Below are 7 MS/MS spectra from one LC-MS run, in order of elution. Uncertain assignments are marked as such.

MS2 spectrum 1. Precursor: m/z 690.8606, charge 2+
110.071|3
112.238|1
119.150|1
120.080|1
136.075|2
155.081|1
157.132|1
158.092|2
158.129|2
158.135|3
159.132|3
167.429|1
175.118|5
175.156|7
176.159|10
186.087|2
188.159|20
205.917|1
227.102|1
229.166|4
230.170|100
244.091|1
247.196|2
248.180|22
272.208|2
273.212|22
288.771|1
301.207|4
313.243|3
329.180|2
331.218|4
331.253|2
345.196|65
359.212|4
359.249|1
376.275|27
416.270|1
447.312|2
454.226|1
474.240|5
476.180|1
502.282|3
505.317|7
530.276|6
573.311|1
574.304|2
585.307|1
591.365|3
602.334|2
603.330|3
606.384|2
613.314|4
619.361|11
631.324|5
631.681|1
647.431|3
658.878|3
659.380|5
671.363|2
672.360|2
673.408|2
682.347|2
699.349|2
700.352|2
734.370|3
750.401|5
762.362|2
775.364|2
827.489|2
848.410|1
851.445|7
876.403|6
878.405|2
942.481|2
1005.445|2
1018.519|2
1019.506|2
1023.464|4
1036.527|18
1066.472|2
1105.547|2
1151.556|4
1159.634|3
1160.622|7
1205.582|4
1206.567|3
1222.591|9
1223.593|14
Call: [TMT6plex]-N[Deamidated]GQTMNEK[TMT6plex] [confident, 99%]
Modifications: a TMT 6/10/11-plex tag on the N-terminus, deamidation on N1 and a TMT 6/10/11-plex tag on K8 | Elemental formula: C51[13C]8H99N13[15N]2O20S | Precursor error: -3.9 ppm | Protein: Protein mono-ADP-ribosyltransferase PARP14 (PARP14, Q460N5) | Observed mass: 1379.707 Da
Fragment matches: 230.170 tag ion; 345.196 b1; 359.249 y1-NH3; 376.275 y1; 476.180 internal TMNE; 502.282 a3; 505.317 y2; 530.276 b3; 602.334 y3-NH3; 603.330 a4; 613.314 b4-H2O; 619.361 y3; 631.324 b4; 682.347 parent-NH3++; 734.370 a5; 750.401 y4; 762.362 b5; 848.410 a6; 851.445 y5; 876.403 b6; 1005.445 b7; 1018.519 y7-H2O; 1019.506 y7-NH3; 1036.527 y7

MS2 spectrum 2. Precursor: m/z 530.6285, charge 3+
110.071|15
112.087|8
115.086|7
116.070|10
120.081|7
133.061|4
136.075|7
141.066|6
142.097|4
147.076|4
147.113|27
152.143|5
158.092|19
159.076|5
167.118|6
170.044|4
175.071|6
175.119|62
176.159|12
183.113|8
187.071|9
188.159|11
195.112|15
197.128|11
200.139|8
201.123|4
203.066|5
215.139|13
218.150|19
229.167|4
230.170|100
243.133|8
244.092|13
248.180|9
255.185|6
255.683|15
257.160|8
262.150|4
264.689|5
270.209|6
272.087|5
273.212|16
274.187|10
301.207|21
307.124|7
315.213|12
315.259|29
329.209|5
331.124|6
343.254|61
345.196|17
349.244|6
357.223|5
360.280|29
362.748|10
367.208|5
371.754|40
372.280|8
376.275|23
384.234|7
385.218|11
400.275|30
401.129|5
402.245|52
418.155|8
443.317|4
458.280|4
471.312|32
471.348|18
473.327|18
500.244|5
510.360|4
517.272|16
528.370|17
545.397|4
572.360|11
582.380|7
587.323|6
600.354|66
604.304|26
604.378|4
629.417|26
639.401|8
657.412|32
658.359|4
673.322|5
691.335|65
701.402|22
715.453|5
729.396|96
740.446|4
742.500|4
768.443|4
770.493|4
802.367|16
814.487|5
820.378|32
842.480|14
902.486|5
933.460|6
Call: LK[TMT6plex]GELESSDQVR [confident, 99%]
Modifications: a TMT 6/10/11-plex tag on K2 | Elemental formula: C64[13C]4H117N18[15N]O24 | Precursor error: +0.8 ppm | Protein: Ribosome-binding protein 1 (RRBP1, Q9P2E9) | Observed mass: 1588.864 Da
Fragment matches: 112.087 imm(R-NH3); 158.092 y1-NH3; 175.119 y1; 230.170 tag ion; 255.683 b3-H2O++; 257.160 y2-NH3; 264.689 b3++; 274.187 y2; 329.209 b4++; 331.124 internal SDQ; 384.234 y3-H2O; 385.218 y3-NH3; 402.245 y3; 418.155 internal SSDQ; 471.348 b2; 500.244 y4-NH3; 510.360 b3-H2O; 517.272 y4; 528.370 b3; 604.304 y5; 629.417 a4; 639.401 b4-H2O; 657.412 b4; 673.322 y6-H2O; 691.335 y6; 742.500 a5; 770.493 b5; 802.367 y7-H2O; 820.378 y7; 933.460 y8

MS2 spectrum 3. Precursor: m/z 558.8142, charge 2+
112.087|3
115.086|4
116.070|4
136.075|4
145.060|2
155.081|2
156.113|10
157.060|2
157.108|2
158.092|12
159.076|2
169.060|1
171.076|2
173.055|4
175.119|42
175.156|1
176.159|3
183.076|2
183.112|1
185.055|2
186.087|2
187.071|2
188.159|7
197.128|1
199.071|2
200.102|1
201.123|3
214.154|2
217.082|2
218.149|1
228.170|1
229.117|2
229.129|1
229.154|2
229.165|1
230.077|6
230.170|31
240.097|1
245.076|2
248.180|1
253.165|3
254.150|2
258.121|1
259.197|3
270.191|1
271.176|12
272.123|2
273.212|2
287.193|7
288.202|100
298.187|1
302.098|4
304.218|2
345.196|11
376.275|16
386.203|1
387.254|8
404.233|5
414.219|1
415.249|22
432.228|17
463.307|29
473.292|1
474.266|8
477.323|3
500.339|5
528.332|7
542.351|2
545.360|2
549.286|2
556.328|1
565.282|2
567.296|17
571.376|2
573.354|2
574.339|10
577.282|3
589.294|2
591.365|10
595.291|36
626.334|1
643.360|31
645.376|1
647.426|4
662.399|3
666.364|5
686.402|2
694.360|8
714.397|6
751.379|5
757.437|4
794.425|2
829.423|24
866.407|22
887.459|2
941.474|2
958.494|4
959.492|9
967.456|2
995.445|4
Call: [TMT6plex]-ANLN[Deamidated]ADLR [leaning, 70%]; or none of these [doubtful, 30%]
Observed mass: 1115.614 Da
Fragment matches: 112.087 imm(R-NH3); 157.108 y1-H2O; 158.092 y1-NH3; 159.076 internal N[Deamidated]A-CO; 175.119 y1; 187.071 internal N[Deamidated]A; 201.123 internal LN[Deamidated]-CO; 229.117 internal LN[Deamidated]; 230.170 tag ion; 270.191 y2-H2O; 271.176 y2-NH3; 273.212 a1; 288.202 y2; 302.098 internal N[Deamidated]AD; 386.203 y3-NH3; 387.254 a2; 415.249 b2; 474.266 y4; 500.339 a3; 528.332 b3; 589.294 y5; 626.334 b4-NH3; 643.360 b4; 686.402 a5; 714.397 b5; 829.423 b6

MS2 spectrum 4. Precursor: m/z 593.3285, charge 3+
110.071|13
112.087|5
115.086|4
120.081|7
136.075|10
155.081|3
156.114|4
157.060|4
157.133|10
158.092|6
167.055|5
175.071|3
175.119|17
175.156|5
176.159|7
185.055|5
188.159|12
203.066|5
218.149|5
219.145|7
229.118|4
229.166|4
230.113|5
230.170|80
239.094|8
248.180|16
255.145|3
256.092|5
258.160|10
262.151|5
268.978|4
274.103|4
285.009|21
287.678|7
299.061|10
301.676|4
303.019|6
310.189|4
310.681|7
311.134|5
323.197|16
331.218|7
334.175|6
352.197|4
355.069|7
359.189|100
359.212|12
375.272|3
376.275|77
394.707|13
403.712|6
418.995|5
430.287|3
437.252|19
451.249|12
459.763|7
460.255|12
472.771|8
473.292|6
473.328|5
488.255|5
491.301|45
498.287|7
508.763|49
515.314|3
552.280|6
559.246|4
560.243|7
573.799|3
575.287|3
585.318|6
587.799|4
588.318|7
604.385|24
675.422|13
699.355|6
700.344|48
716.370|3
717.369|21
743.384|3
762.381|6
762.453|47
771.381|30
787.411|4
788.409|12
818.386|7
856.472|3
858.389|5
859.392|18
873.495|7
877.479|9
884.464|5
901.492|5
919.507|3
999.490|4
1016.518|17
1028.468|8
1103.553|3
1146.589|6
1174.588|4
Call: [TMT6plex]-ERSDALN[Deamidated]SAIDK[TMT6plex] [confident, 99%]
Modifications: a TMT 6/10/11-plex tag on the N-terminus, deamidation on N7 and a TMT 6/10/11-plex tag on K12 | Elemental formula: C69[13C]8H130N18[15N]2O27 | Precursor error: +0.7 ppm | Protein: Catenin alpha-1 (CTNNA1, P35221) | Observed mass: 1776.964 Da
Fragment matches: 112.087 imm(R-NH3); 175.071 internal SD-CO; 185.055 internal SD-H2O; 203.066 internal SD; 229.118 internal LN[Deamidated]; 230.170 tag ion; 256.092 internal SDA-H2O; 258.160 b2++; 274.103 internal SDA; 301.676 b3++; 331.218 a1; 359.189 b4++; 359.212 b1; 376.275 y1; 394.707 b5++; 451.249 b6++; 473.292 y2-H2O; 491.301 y2; 498.287 b2-NH3; 508.763 b7++; 515.314 b2; 552.280 b8++; 585.318 b3-NH3; 587.799 b9++; 604.385 y3; 675.422 y4; 699.355 b4-H2O; 700.344 b4-NH3; 717.369 b4; 762.453 y5; 771.381 b5-NH3; 788.409 b5; 873.495 a6; 877.479 y6; 884.464 b6-NH3; 901.492 b6; 999.490 b7-NH3; 1016.518 b7; 1103.553 b8; 1146.589 a9; 1174.588 b9

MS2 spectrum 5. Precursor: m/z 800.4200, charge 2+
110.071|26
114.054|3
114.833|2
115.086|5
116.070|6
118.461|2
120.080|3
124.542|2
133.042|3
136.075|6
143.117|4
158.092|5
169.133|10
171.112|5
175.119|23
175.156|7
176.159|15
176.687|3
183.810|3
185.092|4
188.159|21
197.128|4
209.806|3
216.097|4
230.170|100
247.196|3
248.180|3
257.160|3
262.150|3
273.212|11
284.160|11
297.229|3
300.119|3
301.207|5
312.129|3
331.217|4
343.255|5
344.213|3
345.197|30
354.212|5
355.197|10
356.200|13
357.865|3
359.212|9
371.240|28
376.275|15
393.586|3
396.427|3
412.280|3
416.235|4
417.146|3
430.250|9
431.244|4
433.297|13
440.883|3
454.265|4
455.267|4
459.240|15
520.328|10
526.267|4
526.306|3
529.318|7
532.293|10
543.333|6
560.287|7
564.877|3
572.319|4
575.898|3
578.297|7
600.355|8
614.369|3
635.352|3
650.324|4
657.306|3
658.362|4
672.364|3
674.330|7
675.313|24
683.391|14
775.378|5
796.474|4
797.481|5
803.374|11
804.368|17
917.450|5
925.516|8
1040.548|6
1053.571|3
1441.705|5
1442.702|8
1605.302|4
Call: [TMT6plex]-DNTN[Deamidated]EIYSGK[TMT6plex] [confident, 99%]
Modifications: a TMT 6/10/11-plex tag on the N-terminus, deamidation on N4 and a TMT 6/10/11-plex tag on K10 | Elemental formula: C63[13C]8H112N14[15N]2O25 | Precursor error: +3.8 ppm | Protein: Integrin beta-1 (ITGB1, P05556) | Observed mass: 1598.825 Da
Fragment matches: 136.075 imm(Y); 230.170 tag ion; 345.197 b1; 376.275 y1; 431.244 a2; 433.297 y2; 459.240 b2; 520.328 y3; 532.293 a3; 560.287 b3; 657.306 b4-H2O; 675.313 b4; 683.391 y4; 796.474 y5; 917.450 b6; 925.516 y6; 1040.548 y7

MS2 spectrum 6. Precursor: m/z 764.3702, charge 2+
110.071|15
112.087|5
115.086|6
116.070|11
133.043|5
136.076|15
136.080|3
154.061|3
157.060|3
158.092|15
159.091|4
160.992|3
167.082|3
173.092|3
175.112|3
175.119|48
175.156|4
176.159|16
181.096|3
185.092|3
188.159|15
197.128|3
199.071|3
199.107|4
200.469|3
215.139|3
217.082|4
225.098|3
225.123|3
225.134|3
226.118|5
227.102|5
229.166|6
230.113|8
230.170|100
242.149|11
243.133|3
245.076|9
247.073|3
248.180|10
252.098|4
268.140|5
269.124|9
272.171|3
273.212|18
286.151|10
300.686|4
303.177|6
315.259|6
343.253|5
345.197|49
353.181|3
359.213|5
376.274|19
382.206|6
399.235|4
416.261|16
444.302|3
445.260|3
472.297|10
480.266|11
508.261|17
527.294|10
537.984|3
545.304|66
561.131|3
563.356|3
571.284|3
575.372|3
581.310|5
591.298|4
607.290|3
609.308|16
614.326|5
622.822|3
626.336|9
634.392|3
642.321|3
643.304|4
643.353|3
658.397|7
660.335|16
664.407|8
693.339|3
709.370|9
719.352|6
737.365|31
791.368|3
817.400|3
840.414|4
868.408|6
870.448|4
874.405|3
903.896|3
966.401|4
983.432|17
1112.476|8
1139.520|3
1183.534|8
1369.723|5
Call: [TMT6plex]-DYTQMN[Deamidated]ELQR [confident, 99%]
Modifications: a TMT 6/10/11-plex tag on the N-terminus and deamidation on N6 | Elemental formula: C61[13C]4H103N16[15N]O23S | Precursor error: +1.3 ppm | Protein: Glutathione peroxidase 1 (GPX1, P07203) | Observed mass: 1526.726 Da
Fragment matches: 112.087 imm(R-NH3); 136.076 imm(Y); 158.092 y1-NH3; 175.119 y1; 215.139 internal EL-CO; 217.082 internal N[Deamidated]E-CO; 225.123 internal EL-H2O; 230.113 internal TQ; 230.170 tag ion; 242.149 internal LQ; 243.133 internal EL; 245.076 internal N[Deamidated]E; 247.073 internal MN[Deamidated]; 286.151 y2-NH3; 303.177 y2; 345.197 b1; 399.235 y3-NH3; 416.261 y3; 480.266 a2; 508.261 b2; 527.294 y4-H2O; 545.304 y4; 581.310 a3; 591.298 b3-H2O; 609.308 b3; 642.321 y5-H2O; 643.304 y5-NH3; 660.335 y5; 709.370 a4; 719.352 b4-H2O; 737.365 b4; 791.368 y6; 840.414 a5; 868.408 b5; 966.401 b6-NH3; 983.432 b6; 1112.476 b7; 1183.534 y9

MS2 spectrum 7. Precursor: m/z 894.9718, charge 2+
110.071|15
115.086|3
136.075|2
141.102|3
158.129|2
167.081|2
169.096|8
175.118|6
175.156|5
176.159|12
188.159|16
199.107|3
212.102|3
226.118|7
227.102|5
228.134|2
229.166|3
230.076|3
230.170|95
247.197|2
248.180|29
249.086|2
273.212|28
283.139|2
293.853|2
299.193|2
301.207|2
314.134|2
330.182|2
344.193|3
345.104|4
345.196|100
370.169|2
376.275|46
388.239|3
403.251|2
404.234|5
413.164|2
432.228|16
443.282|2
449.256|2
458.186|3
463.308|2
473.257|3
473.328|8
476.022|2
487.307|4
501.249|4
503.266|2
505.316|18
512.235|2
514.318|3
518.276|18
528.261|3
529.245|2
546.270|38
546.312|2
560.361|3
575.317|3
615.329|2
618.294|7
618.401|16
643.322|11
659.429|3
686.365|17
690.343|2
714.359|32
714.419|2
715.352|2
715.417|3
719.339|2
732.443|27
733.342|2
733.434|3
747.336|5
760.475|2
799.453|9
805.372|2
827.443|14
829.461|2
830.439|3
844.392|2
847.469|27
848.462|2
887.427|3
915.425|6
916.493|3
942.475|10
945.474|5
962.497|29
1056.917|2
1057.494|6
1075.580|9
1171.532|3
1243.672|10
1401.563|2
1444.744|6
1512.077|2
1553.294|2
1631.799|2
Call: [TMT6plex]-N[Deamidated]SNPALN[Deamidated]DNLEK[TMT6plex] [confident, 99%]
Modifications: a TMT 6/10/11-plex tag on the N-terminus, deamidation on N1, deamidation on N7 and a TMT 6/10/11-plex tag on K12 | Elemental formula: C70[13C]8H127N17[15N]2O28 | Precursor error: -0.9 ppm | Protein: Chloride intracellular channel protein 1 (CLIC1, O00299) | Observed mass: 1787.929 Da
Fragment matches: 141.102 internal PA-CO; 169.096 internal PA; 212.102 internal NP; 228.134 internal NL; 230.076 internal DN; 230.170 tag ion; 283.139 internal NPA; 345.104 internal N[Deamidated]DN; 345.196 b1; 370.169 internal SNPA; 376.275 y1; 404.234 a2; 432.228 b2; 458.186 internal LN[Deamidated]DN; 487.307 y2-H2O; 505.316 y2; 512.235 internal PALN[Deamidated]D; 518.276 a3; 528.261 b3-H2O; 529.245 b3-NH3; 546.270 b3; 615.329 a4; 618.401 y3; 643.322 b4; 686.365 a5; 714.359 b5; 715.417 y4-NH3; 732.443 y4; 799.453 a6; 827.443 b6; 829.461 y5-H2O; 830.439 y5-NH3; 847.469 y5; 942.475 b7; 945.474 y6-NH3; 962.497 y6; 1057.494 b8; 1075.580 y7; 1171.532 b9; 1243.672 y9; 1444.744 y11

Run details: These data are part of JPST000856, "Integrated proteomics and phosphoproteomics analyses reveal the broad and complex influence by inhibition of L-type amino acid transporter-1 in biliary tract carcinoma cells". Sample: Homo sapiens. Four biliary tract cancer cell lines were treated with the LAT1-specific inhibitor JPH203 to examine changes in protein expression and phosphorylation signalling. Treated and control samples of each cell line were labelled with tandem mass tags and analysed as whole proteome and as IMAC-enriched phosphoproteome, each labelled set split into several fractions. Sample details: strain: KKU-100; material: biliary tract cancer cells; extract: whole proteome. Digested with trypsin. Mass spectrometer used: Q Exactive.